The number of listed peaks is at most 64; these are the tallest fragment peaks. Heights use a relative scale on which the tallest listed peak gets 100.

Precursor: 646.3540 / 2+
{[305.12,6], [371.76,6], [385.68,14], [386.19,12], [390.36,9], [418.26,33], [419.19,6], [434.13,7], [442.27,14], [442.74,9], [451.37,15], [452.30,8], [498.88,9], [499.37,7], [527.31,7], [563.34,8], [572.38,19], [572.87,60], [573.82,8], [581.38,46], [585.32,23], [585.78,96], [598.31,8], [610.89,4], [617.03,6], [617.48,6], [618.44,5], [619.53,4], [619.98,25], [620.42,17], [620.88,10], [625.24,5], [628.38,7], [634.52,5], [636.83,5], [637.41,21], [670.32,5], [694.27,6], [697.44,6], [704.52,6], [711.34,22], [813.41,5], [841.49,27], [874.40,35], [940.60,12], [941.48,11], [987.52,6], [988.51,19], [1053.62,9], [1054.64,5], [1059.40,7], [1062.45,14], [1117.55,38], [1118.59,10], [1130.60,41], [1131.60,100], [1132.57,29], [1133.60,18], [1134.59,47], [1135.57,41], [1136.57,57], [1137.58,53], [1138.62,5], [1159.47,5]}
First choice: [TMTpro]-LYPYFER
Estimated confidence: 95%
Runners-up: none
Molecular formula: C57[13C]7H91N11[15N]2O15
Mass error: +0.1 ppm
Share of listed intensity explained: 25%
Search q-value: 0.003
Organism: Streptomyces formicae
Observed mass: 1290.693 Da
Explained peaks: a1 = 390.36, b1 = 418.26, b1 isotope = 419.19, y3-NH3 = 434.13, y3 = 451.37, b2-H2O = 563.34, b2 = 581.38, p-H2O++ = 637.41, y5-NH3 = 694.27, y5 = 711.34, b4 = 841.49, y6 = 874.40, b5 = 988.51, b6 = 1117.55, b6 isotope = 1118.59

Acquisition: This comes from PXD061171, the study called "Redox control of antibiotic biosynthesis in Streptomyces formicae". Species sampled: Streptomyces formicae. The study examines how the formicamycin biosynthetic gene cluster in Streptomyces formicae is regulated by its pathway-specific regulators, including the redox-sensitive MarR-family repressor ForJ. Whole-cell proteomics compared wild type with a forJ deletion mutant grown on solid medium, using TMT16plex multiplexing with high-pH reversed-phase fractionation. The sample: material: whole-cell biomass; medium: SFM agar; time: 5 days growth. Proteins were proteolysed with trypsin. The instrument in this experiment was Orbitrap Eclipse; ions were fragmented by CID. Fragment tolerance: 0.5 m/z.